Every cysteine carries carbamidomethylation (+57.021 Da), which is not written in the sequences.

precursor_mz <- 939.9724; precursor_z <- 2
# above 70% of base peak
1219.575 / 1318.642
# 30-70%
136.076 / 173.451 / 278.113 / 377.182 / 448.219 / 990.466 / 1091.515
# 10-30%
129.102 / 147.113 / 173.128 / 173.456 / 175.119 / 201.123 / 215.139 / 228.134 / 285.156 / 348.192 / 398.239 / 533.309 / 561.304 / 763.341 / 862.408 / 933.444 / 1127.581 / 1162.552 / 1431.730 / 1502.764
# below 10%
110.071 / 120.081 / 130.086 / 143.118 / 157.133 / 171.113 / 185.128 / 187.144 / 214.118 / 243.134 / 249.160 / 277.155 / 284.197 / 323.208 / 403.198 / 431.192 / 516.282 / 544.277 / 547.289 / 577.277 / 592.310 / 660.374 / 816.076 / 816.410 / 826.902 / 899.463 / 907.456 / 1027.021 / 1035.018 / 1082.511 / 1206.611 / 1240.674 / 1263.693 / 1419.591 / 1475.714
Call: YNVAIVGATGAVGEELCR (confidence 0.99)
Modifications: only the fixed ones; Precursor mass error: -0.2 ppm; Bonds covered: 13 of 17; From protein: Aspartate-semialdehyde dehydrogenase (asd, A0AA86ALF7); Residues: 4-21; Observed mass: 1877.930 Da; Residues whose order the peaks leave open: Y1-N2, G13-E14, E15-C17
Fragment ions: 136.076: Imm-Y, 143.118: int(VA-28), 157.133: int(AI-28), 171.113: int(VA), 175.119: y1, 185.128: int(AI), 214.118: int(NV), 215.139: int(EL-28), 228.134: int(VGA), 243.134: int(EL), 278.113: b2, 284.197: int(VAI), 285.156: int(NVA), 377.182: b3, 398.239: int(NVAI), 431.192: b4-17, 448.219: b4, 533.309: a5, 544.277: b5-17, 561.304: b5, 577.277: y4, 660.374: b6, 763.341: y6, 862.408: y7, 933.444: y8, 990.466: y9, 1091.515: y10, 1162.552: y11, 1219.575: y12, 1318.642: y13, 1502.764: y15

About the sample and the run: The study's record names Sulfurospirillum multivorans and Sulfurospirillum cavolei NBRC 109482. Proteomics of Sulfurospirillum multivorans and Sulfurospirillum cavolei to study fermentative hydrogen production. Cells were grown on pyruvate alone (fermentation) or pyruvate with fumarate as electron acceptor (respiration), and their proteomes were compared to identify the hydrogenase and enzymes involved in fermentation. Cleavage enzyme: trypsin. Spectra from Orbitrap Fusion, fragmentation method HCD.